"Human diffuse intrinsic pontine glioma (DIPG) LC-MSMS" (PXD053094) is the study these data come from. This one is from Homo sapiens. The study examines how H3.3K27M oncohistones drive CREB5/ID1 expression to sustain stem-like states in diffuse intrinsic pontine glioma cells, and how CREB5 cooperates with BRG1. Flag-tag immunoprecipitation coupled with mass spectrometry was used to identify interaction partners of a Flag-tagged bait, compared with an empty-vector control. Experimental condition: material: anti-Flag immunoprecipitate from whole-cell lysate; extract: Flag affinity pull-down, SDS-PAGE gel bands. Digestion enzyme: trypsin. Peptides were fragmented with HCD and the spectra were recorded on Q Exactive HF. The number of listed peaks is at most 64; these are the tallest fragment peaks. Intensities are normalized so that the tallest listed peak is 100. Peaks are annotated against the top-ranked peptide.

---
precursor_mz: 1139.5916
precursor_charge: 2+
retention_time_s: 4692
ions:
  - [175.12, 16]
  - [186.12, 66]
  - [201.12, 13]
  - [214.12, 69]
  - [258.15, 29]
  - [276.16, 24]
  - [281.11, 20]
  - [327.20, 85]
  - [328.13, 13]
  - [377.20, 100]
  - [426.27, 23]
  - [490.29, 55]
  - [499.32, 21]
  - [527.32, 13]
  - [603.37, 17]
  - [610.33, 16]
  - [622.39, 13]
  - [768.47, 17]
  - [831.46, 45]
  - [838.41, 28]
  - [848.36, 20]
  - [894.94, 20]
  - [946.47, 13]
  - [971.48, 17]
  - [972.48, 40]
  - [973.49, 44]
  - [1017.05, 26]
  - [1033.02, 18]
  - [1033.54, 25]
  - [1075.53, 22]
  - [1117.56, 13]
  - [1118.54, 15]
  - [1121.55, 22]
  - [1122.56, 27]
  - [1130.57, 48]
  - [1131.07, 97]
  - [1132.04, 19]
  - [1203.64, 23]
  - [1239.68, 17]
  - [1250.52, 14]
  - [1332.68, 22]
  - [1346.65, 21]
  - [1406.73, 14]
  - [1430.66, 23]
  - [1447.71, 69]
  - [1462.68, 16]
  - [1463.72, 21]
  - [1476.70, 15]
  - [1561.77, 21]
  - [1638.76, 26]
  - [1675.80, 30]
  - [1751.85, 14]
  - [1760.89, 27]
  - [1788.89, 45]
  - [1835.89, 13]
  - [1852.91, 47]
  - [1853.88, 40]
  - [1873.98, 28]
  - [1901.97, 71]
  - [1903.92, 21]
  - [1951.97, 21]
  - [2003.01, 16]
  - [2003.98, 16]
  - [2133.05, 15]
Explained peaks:
186.12 a2
201.12 int(VT)
214.12 b2
258.15 y2-H2O
276.16 y2
327.20 b3
377.20 y3
426.27 b4
490.29 y4
499.32 a5
527.32 b5
603.37 y5
622.39 b6-H2O
831.46 y7
838.41 b14++
894.94 b15++
946.47 y8
1033.02 y17++
1075.53 y9
1130.57 parent-H2O++
1131.07 parent-NH3++
1203.64 b10
1332.68 b11
1346.65 y11
1447.71 b12
1561.77 b13
1638.76 y13
1675.80 b14
1751.85 y14
1760.89 a15
1788.89 b15
1835.89 y15-NH3
1852.91 y15
1873.98 a16
1901.97 b16
1951.97 y16
2003.01 b17
Proposed sequence: NVLVTLYERDEDNNLLTEK, 99%
Error: +8.7 ppm
Intensity explained: 70%
Protein match: SPARC (SPARC, P09486)
Organism: Homo sapiens
Precursor neutral mass: 2277.169 Da